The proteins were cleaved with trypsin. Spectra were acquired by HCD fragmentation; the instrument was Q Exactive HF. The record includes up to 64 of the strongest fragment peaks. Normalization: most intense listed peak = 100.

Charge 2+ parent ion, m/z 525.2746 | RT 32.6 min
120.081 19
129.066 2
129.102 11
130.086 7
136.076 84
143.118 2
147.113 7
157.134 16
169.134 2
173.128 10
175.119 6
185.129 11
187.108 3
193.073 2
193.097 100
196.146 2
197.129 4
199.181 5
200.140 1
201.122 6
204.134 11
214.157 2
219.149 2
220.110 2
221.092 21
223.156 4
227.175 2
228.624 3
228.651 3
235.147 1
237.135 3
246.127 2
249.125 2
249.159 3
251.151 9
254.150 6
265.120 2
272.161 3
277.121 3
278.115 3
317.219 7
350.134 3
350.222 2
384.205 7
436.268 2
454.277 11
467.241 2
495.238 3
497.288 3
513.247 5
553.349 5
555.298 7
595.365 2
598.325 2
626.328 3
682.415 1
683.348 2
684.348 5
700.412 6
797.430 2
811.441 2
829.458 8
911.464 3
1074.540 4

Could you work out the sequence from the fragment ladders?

The precursor appears at m/z 525.2746 with charge 2+; its neutral mass is 1048.535 Da.

y series, reading in from the C-terminus, initial value water plus a proton (19.018):
y1 147.113: +128.095 = K
y2 204.134: +57.021 = G
y3 317.219: +113.085 = L/I
y4 454.277: +137.058 = H
y5 553.349: +99.072 = V
y6 700.412: +147.063 = F
y7 829.458: +129.046 = E
End of the y ladder to MH+: 220.08 = a gap consistent with G + Y

b fragments, read from the N-terminus, starting with one proton (1.007):
b2 221.092: +220.085 = a gap consistent with G + Y
b3 350.134: +129.042 = E

These singly charged ions give only part of the sequence: [220.085 Da]EFVHLGK. L = Leu or Ile.

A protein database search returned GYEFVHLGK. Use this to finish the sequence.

GY weighs 220.085, for the gap of 220.085.
The whole peptide comes to 1048.534 Da, against 1048.535 measured.

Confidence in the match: 99%
Annotated peaks:
* 147.11 = y1
* 204.13 = y2
* 317.22 = y3
* 454.28 = y4
* 553.35 = y5
* 700.41 = y6
* 829.46 = y7
* 221.09 = b2
* 350.13 = b3
* 129.10 = y1-H2O
* 130.09 = y1-NH3
* 187.11 = y2-NH3
* 436.27 = y4-H2O
* 811.44 = y7-H2O
* 193.10 = a2
* 223.16 = HL-CO internal
* 237.14 = VH internal
* 251.15 = HL internal
* 384.21 = FVH internal
* 497.29 = FVHL internal
* 513.25 = EFVH internal
* 120.08 = F immonium
* 136.08 = Y immonium